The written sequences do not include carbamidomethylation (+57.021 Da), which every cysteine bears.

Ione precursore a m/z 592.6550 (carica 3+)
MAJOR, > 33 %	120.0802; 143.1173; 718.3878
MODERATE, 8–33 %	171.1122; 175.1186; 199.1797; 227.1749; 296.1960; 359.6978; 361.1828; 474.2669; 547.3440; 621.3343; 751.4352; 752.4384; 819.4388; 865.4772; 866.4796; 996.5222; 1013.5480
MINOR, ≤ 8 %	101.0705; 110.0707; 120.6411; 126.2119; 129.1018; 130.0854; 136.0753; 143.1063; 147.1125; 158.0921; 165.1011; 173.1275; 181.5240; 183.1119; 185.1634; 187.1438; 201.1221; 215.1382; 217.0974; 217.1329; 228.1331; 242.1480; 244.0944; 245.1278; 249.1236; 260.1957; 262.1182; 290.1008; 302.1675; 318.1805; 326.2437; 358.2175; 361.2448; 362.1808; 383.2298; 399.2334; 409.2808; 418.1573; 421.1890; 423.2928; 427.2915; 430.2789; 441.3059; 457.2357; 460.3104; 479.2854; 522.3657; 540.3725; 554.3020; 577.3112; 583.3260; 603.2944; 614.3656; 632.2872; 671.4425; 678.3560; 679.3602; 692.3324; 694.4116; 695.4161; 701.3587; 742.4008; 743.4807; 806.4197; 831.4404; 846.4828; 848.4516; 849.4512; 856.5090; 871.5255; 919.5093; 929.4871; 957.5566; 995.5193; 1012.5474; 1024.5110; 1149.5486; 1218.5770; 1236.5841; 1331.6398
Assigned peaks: 175.1186 y1 +R, 361.1828 y3 +GE, 474.2669 y4 +L, 621.3343 y5 +F, 718.3878 y6 +P, 359.6978 y6²⁺, 819.4388 y7 +T, 1149.5486 y10 +SDQ, 1236.5841 y11 +S, 227.1749 b2 +IL, 326.2437 b3 +V, 427.2915 b4 +T, 540.3725 b5 +L, 158.0921 y1-NH3, 457.2357 y4-NH3, 302.1675 y5-H2O²⁺, 701.3587 y6-NH3, 929.4871 y8-H2O, 1218.5770 y11-H2O, 409.2808 b4-H2O, 522.3657 b5-H2O, 199.1797 a2, 143.1173 internal LG-CO, 171.1122 internal LG, 173.1275 internal VT-CO, 183.1119 internal VT-H2O, 187.1438 internal TL-CO, 201.1221 internal VT, 215.1382 internal TL, 217.1329 internal PF-CO, 244.0944 internal DQ, 245.1278 internal PF, 290.1008 internal SSD, 318.1805 internal FLG, 418.1573 internal SSDQ, 101.0705 Q immonium, 120.0802 F immonium
ID: ILVTLSSDQTPFLGER (firm, 99%)
Modifications: none; Calculated monoisotopic mass: 1774.9465 Da; Precursor error: -1.9 ppm; Bonds covered: 11 of 15; Protein match: Uncharacterized protein (TGME49_217680, S8EUV4); Residues: 1718-1733; Neutral mass: 1774.943 Da; Order taken from the database: S7-Q9, G14-E15
Another precursor seems to contribute: INDAAGSIILQTM[Oxidation]AALR, charge 3, m/z 591.99; its peaks: 228.1331 b2, 430.2789 y4, 577.3112 y5, 678.3560 y6, 806.4197 y7

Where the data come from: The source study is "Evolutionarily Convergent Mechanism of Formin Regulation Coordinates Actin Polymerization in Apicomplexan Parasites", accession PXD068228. The sample was prepared from Toxoplasma gondii ME49. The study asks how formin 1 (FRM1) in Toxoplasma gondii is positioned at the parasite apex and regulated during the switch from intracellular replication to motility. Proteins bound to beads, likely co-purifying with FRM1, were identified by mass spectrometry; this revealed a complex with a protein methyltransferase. Conditions of this sample: strain: ME49; extract: in-gel tryptic digest. The protease here was trypsin. These spectra were measured on Orbitrap Eclipse.